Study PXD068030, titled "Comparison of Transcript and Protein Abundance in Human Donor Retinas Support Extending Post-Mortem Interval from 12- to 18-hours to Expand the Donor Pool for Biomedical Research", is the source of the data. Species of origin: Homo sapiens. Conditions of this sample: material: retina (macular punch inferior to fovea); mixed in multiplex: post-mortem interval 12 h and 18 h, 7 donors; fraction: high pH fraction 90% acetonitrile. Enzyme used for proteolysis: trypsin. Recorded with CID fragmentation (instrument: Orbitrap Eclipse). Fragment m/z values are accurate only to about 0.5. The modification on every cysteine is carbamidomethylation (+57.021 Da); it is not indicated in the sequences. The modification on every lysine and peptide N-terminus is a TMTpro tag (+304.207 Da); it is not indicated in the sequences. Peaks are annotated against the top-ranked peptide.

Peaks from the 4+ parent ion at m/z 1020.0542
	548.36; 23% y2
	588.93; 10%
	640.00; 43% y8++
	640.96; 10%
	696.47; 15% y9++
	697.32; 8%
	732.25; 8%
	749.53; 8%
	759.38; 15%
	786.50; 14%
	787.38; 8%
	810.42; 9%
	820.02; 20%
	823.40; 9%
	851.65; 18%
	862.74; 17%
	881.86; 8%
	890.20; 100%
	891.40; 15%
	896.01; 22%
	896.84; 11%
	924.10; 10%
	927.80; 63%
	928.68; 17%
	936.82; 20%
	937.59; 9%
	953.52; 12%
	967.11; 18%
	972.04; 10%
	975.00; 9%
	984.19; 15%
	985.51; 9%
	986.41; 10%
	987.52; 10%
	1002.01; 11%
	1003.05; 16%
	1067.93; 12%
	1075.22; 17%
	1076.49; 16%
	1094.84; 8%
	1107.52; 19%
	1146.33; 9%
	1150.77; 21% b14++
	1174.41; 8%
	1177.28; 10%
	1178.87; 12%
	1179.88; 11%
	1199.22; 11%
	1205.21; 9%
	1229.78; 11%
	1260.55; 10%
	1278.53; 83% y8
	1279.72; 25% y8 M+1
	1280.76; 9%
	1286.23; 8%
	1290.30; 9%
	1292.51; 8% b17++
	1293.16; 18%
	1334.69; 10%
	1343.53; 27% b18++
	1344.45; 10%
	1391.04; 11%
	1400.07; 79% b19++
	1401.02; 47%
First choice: YNILPEKEEFPFALGVQTLPQTCDEPK as its M+1 isotope
Est. probability: 60%
Alternatives: YN(+0.98)ILPEKEEFPFALGVQTLPQTCDEPK, probability 10%
Either deamidation, or the instrument picked a heavier isotope.
Observed mass: 4076.188 Da (M+1 peak)